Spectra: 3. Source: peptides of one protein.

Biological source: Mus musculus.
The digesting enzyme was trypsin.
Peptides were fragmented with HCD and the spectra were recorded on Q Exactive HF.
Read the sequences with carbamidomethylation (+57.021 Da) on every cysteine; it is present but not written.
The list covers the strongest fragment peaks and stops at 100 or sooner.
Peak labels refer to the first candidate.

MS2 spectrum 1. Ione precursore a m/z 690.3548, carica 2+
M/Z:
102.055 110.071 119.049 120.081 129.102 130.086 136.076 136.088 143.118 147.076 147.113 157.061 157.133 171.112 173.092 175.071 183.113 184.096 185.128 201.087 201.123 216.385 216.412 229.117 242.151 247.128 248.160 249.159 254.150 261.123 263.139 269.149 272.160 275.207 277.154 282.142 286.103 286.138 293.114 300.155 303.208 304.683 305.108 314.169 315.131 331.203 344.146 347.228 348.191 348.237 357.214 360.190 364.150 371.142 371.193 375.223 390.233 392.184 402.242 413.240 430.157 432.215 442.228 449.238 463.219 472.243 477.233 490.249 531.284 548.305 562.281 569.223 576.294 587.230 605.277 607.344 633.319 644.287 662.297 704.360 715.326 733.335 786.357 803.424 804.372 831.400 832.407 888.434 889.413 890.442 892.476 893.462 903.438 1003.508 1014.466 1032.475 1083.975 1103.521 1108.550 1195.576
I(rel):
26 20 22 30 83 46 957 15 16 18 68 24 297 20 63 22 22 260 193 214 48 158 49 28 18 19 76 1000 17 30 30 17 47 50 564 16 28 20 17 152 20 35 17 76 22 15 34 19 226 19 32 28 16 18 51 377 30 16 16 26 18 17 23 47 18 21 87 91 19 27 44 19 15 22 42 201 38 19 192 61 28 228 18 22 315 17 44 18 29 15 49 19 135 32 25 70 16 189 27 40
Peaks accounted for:
y1 +K 147.113
y2 +T 248.160
y3 +V 347.228
y5 +PY 607.344
y7 +GK(+100.02) 892.476
y9 +SE 1108.550
y10 +S 1195.576
b2 +AL 185.128
b3 +S 272.160
y1-H2O 129.102
y1-NH3 130.086
y8-H2O 1003.508
b3-H2O 254.150
a2 157.133
internal PYV 360.190
imm. E 102.055
imm. Y 136.076
Call: ALSSEGK(+100.02)PYVTK
Estimated confidence: 99%
Not ruled out: nothing close

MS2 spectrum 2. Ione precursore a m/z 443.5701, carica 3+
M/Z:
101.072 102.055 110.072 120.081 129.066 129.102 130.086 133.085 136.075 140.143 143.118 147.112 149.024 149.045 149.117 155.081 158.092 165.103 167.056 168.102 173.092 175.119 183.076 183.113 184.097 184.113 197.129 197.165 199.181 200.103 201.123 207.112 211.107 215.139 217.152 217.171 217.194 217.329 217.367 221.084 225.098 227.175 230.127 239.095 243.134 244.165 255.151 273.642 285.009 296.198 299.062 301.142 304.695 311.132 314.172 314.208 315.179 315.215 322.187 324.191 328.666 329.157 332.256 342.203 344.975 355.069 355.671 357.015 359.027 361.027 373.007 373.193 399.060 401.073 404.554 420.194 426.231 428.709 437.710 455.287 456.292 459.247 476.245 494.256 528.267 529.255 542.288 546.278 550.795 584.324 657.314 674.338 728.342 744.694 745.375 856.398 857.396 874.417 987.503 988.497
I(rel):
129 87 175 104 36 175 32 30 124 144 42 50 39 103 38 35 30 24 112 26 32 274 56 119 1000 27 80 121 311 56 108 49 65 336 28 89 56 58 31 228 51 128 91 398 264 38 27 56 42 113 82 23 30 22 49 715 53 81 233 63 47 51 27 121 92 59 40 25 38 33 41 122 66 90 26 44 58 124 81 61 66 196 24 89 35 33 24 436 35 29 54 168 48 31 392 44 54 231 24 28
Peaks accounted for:
y1 +R 175.119
y2 +F 322.187
y3 +H 459.247
y3^2 230.127
y4 +S 546.278
y4^2 273.642
y5 +Q 674.338
y6 +A 745.375
y6^2 373.193
y7 +E 874.417
y7^2 437.710
y8 +L 987.503
y8^2 494.256
y9^2 +L 550.795
b2 +K(+100.02)L 342.203
b3 +L 455.287
b4 +E 584.324
y1-NH3 158.092
y4-H2O 528.267
y4-NH3 529.255
y5-NH3 657.314
y5-H2O^2 328.666
y5-NH3^2 329.157
y6-NH3 728.342
y7-H2O 856.398
y7-NH3 857.396
y7-H2O^2 428.709
y9-NH3^2 542.288
b2-H2O 324.191
a1 201.123
a2 314.208
internal LL-CO 199.181
internal AQ 200.103
internal LE-CO 215.139
internal SH 225.098
internal LL 227.175
internal LE 243.134
internal LEA 314.172
imm. Q 101.072
imm. E 102.055
imm. H 110.072
imm. F 120.081
Call: K(+100.02)LLEAQSHFR
Estimated confidence: 99%
Not ruled out: nothing close

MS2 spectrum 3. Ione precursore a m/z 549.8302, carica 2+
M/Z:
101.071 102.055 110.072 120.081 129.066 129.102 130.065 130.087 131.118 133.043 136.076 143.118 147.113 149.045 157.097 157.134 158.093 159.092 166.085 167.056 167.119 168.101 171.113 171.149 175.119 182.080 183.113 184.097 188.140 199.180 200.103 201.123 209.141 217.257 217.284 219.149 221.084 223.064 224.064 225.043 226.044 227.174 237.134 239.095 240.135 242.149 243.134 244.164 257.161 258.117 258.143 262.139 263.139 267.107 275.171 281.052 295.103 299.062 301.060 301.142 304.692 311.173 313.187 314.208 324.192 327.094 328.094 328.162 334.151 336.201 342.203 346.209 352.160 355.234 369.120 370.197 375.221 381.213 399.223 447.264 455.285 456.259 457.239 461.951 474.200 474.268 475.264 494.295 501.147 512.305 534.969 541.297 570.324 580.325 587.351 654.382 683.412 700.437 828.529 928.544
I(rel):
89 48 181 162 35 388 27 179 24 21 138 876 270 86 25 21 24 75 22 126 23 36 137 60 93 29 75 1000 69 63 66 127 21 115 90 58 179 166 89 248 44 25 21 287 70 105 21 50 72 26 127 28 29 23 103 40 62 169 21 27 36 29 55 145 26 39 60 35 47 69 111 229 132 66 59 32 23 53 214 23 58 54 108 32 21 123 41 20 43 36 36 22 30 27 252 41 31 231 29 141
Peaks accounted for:
y1 +K 147.113
y2 +Q 275.171
y3 +A 346.209
y4 +Q 474.268
y5 +L 587.351
y6 +L 700.437
y7 +K(+100.02) 928.544
b2 +GI 171.113
b3 +K(+100.02) 399.223
b4 +L 512.305
y1-H2O 129.102
y1-NH3 130.087
y2-H2O 257.161
y2-NH3 258.143
y4-NH3 457.239
y5-NH3 570.324
y6-NH3 683.412
y7-NH3^2 456.259
b3-H2O 381.213
b4-H2O 494.295
a2 143.118
internal LQA 313.187
internal QAQ 328.162
internal LLQ 355.234
internal IK(+100.02)L 455.285
imm. Q 101.071
Call: GIK(+100.02)LLQAQK
Estimated confidence: 99%
Not ruled out: nothing close

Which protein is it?
Spectrin alpha chain, non-erythrocytic 1 (Sptan1, P16546).